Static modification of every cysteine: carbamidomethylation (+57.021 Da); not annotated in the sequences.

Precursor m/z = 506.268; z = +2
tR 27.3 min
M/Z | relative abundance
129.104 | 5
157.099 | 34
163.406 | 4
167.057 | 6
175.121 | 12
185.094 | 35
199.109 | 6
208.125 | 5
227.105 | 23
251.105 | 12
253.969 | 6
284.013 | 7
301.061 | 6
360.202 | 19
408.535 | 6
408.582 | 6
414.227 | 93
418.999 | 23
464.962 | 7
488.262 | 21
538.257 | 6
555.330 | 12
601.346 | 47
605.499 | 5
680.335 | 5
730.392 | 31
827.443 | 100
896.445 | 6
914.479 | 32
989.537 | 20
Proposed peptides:
* PSPELQGQR (firm, 99%)
Formula: C42H70N14O15 | Matched intensity: 75% | Bond coverage: 7 of 8 | Protein match: Palmitoyltransferase ZDHHC1 (ZDHHC1, Q8WTX9) | Measured neutral mass: 1010.521 Da | Order not shown by the fragments: G7-Q8
Interpreted peaks: [(827.44, "y7"), (414.23, "y7^2"), (601.35, "y5"), (185.09, "b2"), (157.10, "a2"), (914.48, "y8"), (730.39, "y6"), (227.11, "int PE"), (488.26, "y4"), (360.20, "y3"), (175.12, "y1"), (199.11, "int PE-CO")]

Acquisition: The sample was prepared from Homo sapiens. Note that fragmentation was by HCD.